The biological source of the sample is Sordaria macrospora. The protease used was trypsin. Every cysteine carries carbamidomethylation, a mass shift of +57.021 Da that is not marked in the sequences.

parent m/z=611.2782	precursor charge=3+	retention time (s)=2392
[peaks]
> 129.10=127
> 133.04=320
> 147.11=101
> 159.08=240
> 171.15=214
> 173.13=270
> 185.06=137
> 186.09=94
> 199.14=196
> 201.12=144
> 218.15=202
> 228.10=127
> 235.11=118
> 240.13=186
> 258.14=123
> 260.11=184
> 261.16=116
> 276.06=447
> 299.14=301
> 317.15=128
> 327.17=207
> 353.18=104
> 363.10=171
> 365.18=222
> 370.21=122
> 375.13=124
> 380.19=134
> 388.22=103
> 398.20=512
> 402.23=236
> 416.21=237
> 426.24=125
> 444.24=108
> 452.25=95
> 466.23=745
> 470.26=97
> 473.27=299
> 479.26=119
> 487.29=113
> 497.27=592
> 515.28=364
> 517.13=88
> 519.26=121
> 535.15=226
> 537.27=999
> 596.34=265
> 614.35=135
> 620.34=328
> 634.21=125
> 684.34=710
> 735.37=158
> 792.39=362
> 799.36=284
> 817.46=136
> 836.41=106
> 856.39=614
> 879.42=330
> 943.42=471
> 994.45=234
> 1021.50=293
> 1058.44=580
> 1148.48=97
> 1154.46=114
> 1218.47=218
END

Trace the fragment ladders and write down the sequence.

Precursor m/z 611.2782 at 3+ works out to 1830.813 Da neutral mass.

y series (read from the C-terminus; start 19.018, water plus a proton):
y1 147.11: +128.09 = K
y2 218.15: +71.04 = A
y3 365.18: +147.03 = M(+15.99)
y4 466.23: +101.05 = T
y5 537.27: +71.04 = A
y6 684.34: +147.07 = F
y7 799.36: +115.02 = D
y8 856.39: +57.03 = G
y9 943.42: +87.03 = S
y10 1058.44: +115.02 = D
y11 1218.47: +160.03 = C(+57.02)
Intact peptide (MH+) less the final y ion: 613.35 = a gap, left open

With a proton (1.007) as the starting point, the b ladder from the N-terminus reads:
b2 159.08: +158.07 = perhaps A + S, or G + T (order unknown)
b4 317.15: +158.07 = perhaps A + S, or G + T (order unknown)
b5 416.21: +99.06 = V
b6 515.28: +99.07 = V
b7 614.35: +99.07 = V

What the steps support is (158.07 Da)(158.07 Da)VVVCDSGDFATM[+15.9949]AK; they leave the rest open.

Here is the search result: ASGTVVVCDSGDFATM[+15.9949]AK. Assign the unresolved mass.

158.07: AS, 158.069 by calculation
158.07: GT, 158.069 by calculation
The peptide's calculated mass is 1830.813 Da.

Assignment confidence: 99%
Peak annotations: 129.10: y1-H2O, 133.04: immonium C(cam), 147.11: y1, 159.08: b2, 171.15: int. VV-CO, 199.14: int. VV, 201.12: y2-NH3, 218.15: y2, 240.13: int. GTV-H2O, 258.14: int. GTV, 276.06: int. CD, 299.14: b4-H2O, 317.15: b4, 363.10: int. CDS, 365.18: y3, 375.13: int. VCD, 388.22: a5, 398.20: b5-H2O, 402.23: y4-CH4SO, 416.21: b5, 466.23: y4, 473.27: y5-CH4SO, 487.29: a6, 497.27: b6-H2O, 515.28: b6, 519.26: y5-H2O, 537.27: y5, 596.34: b7-H2O, 614.35: b7, 620.34: y6-CH4SO, 684.34: y6, 735.37: y7-CH4SO, 792.39: y8-CH4SO, 799.36: y7, 856.39: y8, 879.42: y9-CH4SO, 943.42: y9, 994.45: y10-CH4SO, 1058.44: y10, 1218.47: y11